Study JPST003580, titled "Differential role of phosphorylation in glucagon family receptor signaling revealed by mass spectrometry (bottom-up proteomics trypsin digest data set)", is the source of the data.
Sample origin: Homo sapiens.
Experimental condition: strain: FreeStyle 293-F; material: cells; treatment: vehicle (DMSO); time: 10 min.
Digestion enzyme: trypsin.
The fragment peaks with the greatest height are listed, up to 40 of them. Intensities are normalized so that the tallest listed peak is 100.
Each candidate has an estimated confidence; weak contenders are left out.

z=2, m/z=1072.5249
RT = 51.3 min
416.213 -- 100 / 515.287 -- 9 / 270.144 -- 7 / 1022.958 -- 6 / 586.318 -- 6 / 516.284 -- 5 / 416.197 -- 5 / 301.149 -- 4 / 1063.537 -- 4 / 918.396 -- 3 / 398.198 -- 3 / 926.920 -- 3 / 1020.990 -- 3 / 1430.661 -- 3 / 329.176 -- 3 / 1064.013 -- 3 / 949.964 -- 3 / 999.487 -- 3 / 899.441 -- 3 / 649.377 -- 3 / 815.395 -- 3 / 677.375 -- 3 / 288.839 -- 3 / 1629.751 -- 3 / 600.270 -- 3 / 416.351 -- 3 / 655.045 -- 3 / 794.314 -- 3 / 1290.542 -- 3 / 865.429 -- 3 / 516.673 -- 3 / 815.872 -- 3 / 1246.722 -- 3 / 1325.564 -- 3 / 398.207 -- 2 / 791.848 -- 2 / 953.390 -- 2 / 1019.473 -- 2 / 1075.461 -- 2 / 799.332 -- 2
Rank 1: SATYC(+57.02)EQLLQHVQAVPATQ
Match confidence: 90%
Not ruled out: none close
PTMs: carbamidomethylation on C5
Formula: C92H146N26O31S
Calculated mass: 2143.0368 Da
Precursor mass error: -0.7 ppm
Backbone bonds with an ion: 6 of 18
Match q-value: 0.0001
Order taken from the database: S1-L8, L9-V12, P16-T18
Peaks accounted for: 270.144 internal PAT, 301.149 y3-H2O, 398.207 y4-H2O, 416.213 y4, 515.287 y5, 586.318 y6, 815.395 b14^2+, 953.390 b8, 999.487 b18^2+, 1063.537 parent-H2O^2+, 1064.013 parent-NH3^2+, 1430.661 b12, 1629.751 b14